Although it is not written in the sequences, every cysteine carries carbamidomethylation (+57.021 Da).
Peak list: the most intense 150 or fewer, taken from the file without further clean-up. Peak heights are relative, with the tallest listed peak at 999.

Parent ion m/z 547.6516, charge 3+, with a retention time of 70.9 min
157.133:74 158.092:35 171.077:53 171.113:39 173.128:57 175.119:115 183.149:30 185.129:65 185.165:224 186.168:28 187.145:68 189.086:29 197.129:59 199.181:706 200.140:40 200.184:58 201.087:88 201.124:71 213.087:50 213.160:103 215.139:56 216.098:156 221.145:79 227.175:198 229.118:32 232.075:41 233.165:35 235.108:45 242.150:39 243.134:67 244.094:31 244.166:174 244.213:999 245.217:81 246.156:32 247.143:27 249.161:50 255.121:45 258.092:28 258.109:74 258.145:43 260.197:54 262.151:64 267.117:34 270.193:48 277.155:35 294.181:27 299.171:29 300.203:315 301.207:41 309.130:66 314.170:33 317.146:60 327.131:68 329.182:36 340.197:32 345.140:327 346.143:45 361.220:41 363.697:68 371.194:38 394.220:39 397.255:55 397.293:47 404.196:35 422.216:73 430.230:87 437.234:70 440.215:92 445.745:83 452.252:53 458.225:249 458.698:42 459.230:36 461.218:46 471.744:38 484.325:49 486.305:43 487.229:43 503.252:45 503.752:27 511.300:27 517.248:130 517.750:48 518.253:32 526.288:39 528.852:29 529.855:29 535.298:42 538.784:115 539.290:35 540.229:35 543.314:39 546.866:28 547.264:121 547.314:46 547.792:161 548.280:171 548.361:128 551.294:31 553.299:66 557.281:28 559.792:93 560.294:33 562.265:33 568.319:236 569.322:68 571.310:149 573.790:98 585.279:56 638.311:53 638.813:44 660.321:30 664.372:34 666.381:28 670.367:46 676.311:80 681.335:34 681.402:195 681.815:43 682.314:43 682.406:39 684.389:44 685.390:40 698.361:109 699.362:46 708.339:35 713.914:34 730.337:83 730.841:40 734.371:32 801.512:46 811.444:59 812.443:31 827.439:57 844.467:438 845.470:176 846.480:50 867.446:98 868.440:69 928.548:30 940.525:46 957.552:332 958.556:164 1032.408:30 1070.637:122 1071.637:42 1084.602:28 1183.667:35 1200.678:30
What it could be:
  IISGAEIIYIGNHIK, very strong, 99%
PTMs: none
Species: Entamoeba histolytica
Neutral mass: 1639.933 Da
Fragment annotation:
260.20 y2
397.26 y3
511.30 y4
568.32 y5
681.40 y6
844.47 y7
957.55 y8
1070.64 y9
664.37 y12++
227.18 b2
571.31 b6
684.39 b7
551.29 y5-NH3
827.44 y7-NH3
940.53 y8-NH3
553.30 b6-H2O
666.38 b7-H2O
199.18 a2
543.31 a6
216.10 int SGA
258.11 int GAE
258.15 int ISG
309.13 int GNH
314.17 int AEI
329.18 int ISGA
345.14 int SGAE
371.19 int GAEI
422.22 int IGNH
200.18 a2 isotope
346.14 int SGAE isotope
569.32 y5 isotope
682.41 y6 isotope
845.47 y7 isotope
846.48 y7 2nd isotope
958.56 y8 isotope
1071.64 y9 isotope

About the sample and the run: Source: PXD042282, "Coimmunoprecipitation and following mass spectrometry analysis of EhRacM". The sample analysed here came from Entamoeba histolytica HM-1:IMSS. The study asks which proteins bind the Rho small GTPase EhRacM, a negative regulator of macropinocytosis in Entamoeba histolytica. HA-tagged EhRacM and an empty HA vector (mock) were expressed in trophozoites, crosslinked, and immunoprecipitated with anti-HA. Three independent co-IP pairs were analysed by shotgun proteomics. The sample: strain: HM-1:IMSS; material: trophozoites; genotype: empty vector (pEhEx-HA mock); treatment: DSP crosslinking; medium: BIS medium; extract: anti-HA co-immunoprecipitation eluate. The protease used was trypsin. Acquisition was done on Orbitrap Fusion Lumos.